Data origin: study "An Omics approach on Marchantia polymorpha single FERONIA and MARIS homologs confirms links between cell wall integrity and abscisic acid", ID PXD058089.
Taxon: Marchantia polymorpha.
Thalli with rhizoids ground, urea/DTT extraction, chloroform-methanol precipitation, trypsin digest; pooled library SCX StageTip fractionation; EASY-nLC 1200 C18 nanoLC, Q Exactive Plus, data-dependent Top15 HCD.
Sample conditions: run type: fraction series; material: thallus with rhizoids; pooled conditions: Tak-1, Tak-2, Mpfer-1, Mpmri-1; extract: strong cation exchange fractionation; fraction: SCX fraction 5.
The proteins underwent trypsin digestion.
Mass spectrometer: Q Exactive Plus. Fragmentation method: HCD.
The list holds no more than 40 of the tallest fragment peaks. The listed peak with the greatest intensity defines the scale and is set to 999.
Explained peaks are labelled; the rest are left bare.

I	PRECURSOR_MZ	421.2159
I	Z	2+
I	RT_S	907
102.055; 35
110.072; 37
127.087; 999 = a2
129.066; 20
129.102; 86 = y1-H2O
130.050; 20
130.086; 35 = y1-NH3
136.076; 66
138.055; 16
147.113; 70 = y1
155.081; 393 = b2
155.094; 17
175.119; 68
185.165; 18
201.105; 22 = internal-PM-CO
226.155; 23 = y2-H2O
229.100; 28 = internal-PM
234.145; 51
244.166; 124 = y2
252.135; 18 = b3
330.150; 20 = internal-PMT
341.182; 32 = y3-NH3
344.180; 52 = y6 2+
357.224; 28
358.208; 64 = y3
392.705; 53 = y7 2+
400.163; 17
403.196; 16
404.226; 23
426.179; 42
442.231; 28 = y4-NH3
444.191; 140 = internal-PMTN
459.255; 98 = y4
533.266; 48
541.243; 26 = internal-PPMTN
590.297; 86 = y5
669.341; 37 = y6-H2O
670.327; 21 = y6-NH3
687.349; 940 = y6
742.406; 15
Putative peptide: GPPMTNPK (near certain, 99%)
Formula: C36H60N10O11S; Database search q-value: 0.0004; Measured neutral mass: 840.417 Da; Residues whose order the peaks leave open: none